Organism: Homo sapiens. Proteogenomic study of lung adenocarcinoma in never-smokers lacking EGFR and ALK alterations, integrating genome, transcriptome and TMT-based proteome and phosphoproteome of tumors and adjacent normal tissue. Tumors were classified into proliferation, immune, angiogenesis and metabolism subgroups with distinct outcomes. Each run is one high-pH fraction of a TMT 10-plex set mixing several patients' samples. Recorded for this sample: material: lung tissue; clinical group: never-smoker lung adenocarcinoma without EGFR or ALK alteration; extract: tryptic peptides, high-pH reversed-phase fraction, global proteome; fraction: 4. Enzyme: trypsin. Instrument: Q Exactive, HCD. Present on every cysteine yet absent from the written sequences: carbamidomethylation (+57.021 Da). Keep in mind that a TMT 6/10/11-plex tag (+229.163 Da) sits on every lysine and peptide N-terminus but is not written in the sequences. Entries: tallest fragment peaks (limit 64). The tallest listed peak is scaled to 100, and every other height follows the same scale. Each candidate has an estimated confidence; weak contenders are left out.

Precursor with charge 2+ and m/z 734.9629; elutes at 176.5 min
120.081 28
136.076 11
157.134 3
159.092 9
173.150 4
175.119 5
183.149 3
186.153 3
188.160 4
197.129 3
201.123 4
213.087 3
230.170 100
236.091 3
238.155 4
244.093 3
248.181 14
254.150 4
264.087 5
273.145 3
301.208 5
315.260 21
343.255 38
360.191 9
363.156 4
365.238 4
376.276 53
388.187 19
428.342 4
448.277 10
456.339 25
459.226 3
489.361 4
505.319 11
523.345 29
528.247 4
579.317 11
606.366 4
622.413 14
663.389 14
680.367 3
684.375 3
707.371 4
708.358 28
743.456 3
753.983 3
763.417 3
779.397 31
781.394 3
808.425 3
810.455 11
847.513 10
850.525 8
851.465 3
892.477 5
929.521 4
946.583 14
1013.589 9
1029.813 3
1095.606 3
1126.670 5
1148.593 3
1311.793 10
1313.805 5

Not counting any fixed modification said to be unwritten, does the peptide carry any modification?
The answer is no.

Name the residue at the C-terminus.
Lysine (K)

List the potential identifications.
LLYDIVFK
Confidence in the match: 99%

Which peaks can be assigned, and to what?
- 376.276: y1
- 523.345: y2
- 622.413: y3
- 850.525: y5
- 1013.589: y6
- 1126.670: y7
- 343.255: b1
- 456.339: b2
- 847.513: b5
- 946.583: b6
- 315.260: a1
- 428.342: a2
- 120.081: immonium F
- 136.076: immonium Y
- 230.170: intact tag

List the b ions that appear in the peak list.
b1, b2, b5 and b6.

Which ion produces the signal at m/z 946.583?
What appears at m/z 946.583 is b6, namely the first 6 residues (LLYDIV), charge 1+.

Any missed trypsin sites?
Missed sites: 0.